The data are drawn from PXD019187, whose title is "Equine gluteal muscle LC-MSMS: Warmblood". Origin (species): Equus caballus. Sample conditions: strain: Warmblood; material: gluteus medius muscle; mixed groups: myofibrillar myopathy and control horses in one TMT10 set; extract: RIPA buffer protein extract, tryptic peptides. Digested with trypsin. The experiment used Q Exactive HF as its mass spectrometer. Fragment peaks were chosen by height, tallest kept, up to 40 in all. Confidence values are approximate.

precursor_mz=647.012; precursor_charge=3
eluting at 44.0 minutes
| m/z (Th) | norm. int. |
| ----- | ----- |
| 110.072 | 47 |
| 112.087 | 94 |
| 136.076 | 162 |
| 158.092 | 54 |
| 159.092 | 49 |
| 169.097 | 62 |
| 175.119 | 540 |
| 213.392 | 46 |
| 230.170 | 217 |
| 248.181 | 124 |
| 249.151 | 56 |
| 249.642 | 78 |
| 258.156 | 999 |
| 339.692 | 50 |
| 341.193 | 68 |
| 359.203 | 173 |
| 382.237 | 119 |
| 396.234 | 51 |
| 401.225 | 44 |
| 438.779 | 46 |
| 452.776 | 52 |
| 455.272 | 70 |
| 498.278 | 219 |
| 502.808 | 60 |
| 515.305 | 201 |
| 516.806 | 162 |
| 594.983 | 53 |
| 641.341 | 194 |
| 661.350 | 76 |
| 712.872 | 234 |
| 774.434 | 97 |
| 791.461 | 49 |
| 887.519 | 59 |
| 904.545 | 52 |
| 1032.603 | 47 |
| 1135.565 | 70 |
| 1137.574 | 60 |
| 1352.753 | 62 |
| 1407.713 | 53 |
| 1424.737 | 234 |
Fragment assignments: imm R-NH3 = 112.087, imm Y = 136.076, y1-NH3 = 158.092, y1 = 175.119, whole tag = 230.170, b3++ = 339.692, PSR internal = 341.193, b4++ = 396.234, y3-NH3 = 401.225, b5++ = 452.776, b6++ = 516.806, prec-NH3+++ = 641.341, b3-NH3 = 661.350, b9++ = 712.872, b4-NH3 = 774.434, b4 = 791.461, b5-NH3 = 887.519, b5 = 904.545, b6 = 1032.603, b9-NH3 = 1407.713, b9 = 1424.737
Sequence: (tmt)-REYLLQYNDPSRR, 95%
Molecular formula: C82[13C]4H136N25[15N]O25 | Calculated mass: 1938.0274 Da | Share of listed intensity explained: 50% | Protein match: NADH dehydrogenase [ubiquinone] 1 beta subcomplex subunit 4 (NDUFB4, A0A5F5Q3R4) | Position in protein: 45-57 | Order not shown by the fragments: R1-Y3, Y7-D9, P10-R12